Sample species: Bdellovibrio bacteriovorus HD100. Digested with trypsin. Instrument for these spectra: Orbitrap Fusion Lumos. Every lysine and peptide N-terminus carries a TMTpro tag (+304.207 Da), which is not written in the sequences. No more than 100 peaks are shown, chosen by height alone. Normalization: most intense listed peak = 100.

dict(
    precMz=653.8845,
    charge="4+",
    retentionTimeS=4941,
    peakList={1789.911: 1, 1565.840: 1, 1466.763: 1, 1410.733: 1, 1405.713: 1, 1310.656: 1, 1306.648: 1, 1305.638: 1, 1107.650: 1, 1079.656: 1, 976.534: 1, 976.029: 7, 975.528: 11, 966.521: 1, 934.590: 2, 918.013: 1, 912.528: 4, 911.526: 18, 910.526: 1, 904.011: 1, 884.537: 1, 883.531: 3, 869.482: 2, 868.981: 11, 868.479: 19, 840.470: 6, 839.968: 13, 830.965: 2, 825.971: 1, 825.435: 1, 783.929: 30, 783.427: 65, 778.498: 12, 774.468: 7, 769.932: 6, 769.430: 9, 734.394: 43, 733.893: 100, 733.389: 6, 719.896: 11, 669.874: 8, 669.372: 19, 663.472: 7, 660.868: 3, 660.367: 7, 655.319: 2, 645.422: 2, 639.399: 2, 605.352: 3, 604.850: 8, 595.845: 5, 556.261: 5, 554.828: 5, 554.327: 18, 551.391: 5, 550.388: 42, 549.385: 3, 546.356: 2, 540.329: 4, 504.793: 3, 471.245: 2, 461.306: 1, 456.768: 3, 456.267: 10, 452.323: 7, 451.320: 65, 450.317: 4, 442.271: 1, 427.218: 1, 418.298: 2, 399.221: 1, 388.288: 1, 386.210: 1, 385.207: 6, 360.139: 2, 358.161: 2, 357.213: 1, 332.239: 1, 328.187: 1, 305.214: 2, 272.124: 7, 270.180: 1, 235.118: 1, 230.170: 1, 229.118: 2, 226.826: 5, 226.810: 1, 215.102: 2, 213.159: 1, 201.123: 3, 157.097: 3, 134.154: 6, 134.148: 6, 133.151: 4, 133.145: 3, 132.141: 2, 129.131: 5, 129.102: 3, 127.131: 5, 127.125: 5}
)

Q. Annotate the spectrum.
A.
y1+ 451.32
y2+ 550.39
y3+ 663.47
y3++ 332.24
y4+ 778.50
y6+ 934.59
b1+ 418.30
b2+ 546.36
b3+ 645.42
b4+ 774.47
b5+ 911.53
b5++ 456.27
b6++ 504.79
b7+ 1107.65
b7++ 554.33
b8++ 604.85
b9++ 669.37
b10++ 733.89
b11+ 1565.84
b11++ 783.43
b12++ 839.97
b13++ 868.48
b14++ 918.01
b15++ 975.53
b8-H2O++ 595.85
b9-H2O++ 660.37
b12-H2O++ 830.97
b15-H2O++ 966.52
a5+ 883.53
a7+ 1079.66
int GV-CO 129.10
int GV 157.10
int VT 201.12
int VL 213.16
int VD 215.10
int VE 229.12
int HP 235.12
int VLG 270.18
int GVD 272.12
int VDL 328.19
int EEV 358.16
int TEE 360.14
int LGVD 385.21
int EVLG 399.22
int PVTE 427.22
int EEVL 471.25
int PVTEE 556.26
tag ion 305.21
reporter 127.13
reporter 127.13
reporter 129.13
reporter 132.14
reporter 133.15
reporter 133.15
reporter 134.15
reporter 134.15
int LGVD isotope 386.21
y1+ isotope 452.32
b5++ isotope 456.77
y2+ isotope 551.39
b7++ isotope 554.83
b8++ isotope 605.35
b9-H2O++ isotope 660.87
b9++ isotope 669.87
b10++ isotope 734.39
b11++ isotope 783.93
b12++ isotope 840.47
b13++ isotope 868.98
b13++ 2nd isotope 869.48
a5+ isotope 884.54
b5+ isotope 912.53
b15++ isotope 976.03
b15++ 2nd isotope 976.53

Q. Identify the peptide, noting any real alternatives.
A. LQVEHPVTEEVLGVDLVK
P(correct): 99%

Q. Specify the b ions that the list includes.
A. b1, b2, b3, b4, b5, b6, b7, b8, b9, b10, b11, b12, b13, b14 and b15.

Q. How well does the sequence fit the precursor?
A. Calculated m/z 653.8843 implies an error of +0.3 ppm.

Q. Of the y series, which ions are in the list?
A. y1, y2, y3, y4 and y6.

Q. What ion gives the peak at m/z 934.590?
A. Assignment for m/z 934.590: y6+, i.e. the last 6 residues (GVDLVK), charge 1+.